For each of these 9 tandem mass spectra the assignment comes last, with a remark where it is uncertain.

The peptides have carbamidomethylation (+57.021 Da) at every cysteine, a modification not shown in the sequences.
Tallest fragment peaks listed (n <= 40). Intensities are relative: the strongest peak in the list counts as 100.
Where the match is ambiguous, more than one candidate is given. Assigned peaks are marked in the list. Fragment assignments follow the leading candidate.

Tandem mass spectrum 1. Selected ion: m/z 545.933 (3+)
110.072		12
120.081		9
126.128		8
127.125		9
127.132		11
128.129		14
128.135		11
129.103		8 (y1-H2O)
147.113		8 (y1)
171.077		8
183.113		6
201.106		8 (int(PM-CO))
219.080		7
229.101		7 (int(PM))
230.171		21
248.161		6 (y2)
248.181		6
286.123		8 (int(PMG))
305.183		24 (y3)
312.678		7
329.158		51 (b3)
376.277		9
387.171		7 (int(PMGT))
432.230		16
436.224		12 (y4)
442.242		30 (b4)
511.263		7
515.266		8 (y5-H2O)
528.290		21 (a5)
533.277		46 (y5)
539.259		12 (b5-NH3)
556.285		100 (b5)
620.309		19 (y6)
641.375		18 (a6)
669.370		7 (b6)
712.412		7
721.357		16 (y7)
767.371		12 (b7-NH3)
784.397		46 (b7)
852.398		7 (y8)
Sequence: RGDLNIN[Deamidated]MTSPMGTK (near certain)
Molecular formula: C66H114N20O24S2
Bond coverage: 12 of 14
Stretches of unproven order: R1-D3

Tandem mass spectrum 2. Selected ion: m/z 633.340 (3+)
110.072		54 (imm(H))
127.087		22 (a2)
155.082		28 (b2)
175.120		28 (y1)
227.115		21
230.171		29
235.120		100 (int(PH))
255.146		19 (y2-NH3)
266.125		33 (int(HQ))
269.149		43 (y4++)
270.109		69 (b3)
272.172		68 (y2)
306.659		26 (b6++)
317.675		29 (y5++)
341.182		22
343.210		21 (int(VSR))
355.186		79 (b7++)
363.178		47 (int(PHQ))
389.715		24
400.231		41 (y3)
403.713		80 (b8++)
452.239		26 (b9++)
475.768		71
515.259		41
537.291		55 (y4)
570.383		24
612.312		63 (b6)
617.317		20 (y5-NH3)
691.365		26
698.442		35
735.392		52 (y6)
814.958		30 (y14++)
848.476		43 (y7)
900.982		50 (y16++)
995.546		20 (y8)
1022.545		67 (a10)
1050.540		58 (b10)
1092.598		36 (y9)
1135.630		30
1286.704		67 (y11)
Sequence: PGN[Deamidated]VSRPPPFLTPHQPR (near certain)
Molecular formula: C86H132N26O23
Bond coverage: 14 of 16
Stretches of unproven order: V4-R6

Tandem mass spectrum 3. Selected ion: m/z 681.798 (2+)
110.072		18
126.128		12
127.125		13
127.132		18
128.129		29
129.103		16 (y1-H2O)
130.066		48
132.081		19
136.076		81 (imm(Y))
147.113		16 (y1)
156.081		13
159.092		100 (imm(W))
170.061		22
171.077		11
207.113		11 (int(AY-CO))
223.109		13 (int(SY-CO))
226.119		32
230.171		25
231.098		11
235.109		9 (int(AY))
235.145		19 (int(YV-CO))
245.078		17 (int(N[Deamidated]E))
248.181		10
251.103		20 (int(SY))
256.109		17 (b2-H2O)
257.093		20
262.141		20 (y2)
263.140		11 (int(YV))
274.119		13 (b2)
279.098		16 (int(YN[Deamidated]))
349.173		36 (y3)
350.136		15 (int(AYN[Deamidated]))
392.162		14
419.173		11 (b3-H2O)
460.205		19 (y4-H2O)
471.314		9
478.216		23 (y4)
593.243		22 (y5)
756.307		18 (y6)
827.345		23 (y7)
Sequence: WSYVAYN[Deamidated]ESDK (near certain)
Molecular formula: C62H83N13O22
Bond coverage: 8 of 10
Stretches of unproven order: W1-S2, Y3-V4

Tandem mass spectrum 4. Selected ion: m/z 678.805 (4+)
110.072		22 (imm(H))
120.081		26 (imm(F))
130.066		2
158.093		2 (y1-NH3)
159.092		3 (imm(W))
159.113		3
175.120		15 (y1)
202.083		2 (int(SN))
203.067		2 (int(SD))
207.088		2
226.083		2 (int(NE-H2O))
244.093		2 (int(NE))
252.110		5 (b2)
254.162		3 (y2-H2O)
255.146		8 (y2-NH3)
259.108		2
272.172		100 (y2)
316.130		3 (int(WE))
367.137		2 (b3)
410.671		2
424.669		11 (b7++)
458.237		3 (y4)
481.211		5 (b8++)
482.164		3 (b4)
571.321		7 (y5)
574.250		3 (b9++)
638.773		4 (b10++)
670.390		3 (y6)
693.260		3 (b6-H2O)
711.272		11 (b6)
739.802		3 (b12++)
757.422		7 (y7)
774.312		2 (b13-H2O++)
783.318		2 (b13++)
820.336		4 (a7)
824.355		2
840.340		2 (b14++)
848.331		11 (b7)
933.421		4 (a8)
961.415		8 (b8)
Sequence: HNN[Deamidated]DTQHIWESDSNEFSVIADPR (very likely); or HN[Deamidated]NDTQHIWESDSNEFSVIADPR (long shot)
Same sequence; the site is what is uncertain.
Molecular formula: C115H166N34O43
Bond coverage: 17 of 22
Stretches of unproven order: H1-N2, T5-Q6, S11-D12, E15-F16, A20-D21

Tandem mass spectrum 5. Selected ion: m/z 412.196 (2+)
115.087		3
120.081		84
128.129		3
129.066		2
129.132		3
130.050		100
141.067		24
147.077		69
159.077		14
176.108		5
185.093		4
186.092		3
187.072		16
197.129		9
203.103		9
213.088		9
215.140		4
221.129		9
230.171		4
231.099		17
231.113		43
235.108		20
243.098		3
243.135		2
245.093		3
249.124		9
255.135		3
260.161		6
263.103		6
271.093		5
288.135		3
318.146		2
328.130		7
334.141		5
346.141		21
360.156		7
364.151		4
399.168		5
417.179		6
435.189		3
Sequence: unknown

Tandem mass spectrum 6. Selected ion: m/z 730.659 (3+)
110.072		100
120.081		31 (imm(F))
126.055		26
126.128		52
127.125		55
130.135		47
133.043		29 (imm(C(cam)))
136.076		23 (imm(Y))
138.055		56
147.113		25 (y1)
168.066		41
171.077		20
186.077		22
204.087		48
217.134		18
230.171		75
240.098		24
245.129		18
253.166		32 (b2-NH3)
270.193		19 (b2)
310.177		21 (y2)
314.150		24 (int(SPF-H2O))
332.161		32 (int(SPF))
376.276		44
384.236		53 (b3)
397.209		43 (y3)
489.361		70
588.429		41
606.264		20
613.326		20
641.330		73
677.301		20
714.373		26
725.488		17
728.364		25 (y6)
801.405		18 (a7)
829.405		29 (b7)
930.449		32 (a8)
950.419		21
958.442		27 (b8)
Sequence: LRNPCTSEQN[Deamidated]CTSPFSYK (toss-up); or LRNPCTSEQ[Deamidated]NCTSPFSYK (long shot)
Same sequence; the site is what is uncertain.

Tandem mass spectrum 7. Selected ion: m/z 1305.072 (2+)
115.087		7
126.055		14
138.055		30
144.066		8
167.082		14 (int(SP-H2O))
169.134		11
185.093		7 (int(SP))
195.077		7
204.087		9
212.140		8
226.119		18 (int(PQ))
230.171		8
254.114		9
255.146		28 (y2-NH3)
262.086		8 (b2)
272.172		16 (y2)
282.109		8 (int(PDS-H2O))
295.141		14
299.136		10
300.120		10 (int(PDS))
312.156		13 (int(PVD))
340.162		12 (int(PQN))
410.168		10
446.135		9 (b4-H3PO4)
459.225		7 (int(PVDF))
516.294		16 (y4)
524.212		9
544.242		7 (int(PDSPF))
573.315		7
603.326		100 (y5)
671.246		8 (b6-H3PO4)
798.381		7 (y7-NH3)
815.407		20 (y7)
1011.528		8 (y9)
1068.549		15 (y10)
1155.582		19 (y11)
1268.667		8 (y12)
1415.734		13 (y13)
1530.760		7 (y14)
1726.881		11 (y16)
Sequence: TCDS[Phospho]PQNPVDFISGPVPDSPFPR (near certain)
Molecular formula: C111H166N29O40PS
Bond coverage: 12 of 22
Stretches of unproven order: T1-C2, D3-N7, P8-V9, P15-V16, P17-D18, P20-F21, P22-R23

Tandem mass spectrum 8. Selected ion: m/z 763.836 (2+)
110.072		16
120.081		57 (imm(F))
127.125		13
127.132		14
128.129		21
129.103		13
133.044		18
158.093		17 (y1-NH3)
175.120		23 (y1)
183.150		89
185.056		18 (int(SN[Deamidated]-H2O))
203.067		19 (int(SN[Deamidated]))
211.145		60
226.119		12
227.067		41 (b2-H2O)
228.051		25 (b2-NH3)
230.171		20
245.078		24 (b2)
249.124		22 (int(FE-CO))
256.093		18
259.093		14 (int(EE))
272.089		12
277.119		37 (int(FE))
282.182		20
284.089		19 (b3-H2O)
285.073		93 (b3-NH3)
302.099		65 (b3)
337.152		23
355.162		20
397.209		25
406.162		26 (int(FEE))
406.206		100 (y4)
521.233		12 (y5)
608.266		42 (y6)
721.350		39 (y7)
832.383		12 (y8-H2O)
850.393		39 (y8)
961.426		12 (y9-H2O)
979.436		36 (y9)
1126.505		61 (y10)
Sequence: EN[Deamidated]GVFEEISN[Deamidated]SSGR (near certain)
Molecular formula: C62H95N17O28
Bond coverage: 10 of 13
Stretches of unproven order: E1-N2, S11-G13

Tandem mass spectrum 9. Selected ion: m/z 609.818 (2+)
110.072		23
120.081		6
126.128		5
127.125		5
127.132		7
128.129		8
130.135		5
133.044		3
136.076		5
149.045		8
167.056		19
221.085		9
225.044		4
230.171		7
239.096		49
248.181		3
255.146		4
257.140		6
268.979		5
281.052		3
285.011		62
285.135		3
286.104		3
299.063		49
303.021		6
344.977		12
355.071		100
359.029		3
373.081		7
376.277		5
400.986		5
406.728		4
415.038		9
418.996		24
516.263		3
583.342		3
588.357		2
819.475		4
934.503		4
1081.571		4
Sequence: unassigned

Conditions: Sample from Mus musculus. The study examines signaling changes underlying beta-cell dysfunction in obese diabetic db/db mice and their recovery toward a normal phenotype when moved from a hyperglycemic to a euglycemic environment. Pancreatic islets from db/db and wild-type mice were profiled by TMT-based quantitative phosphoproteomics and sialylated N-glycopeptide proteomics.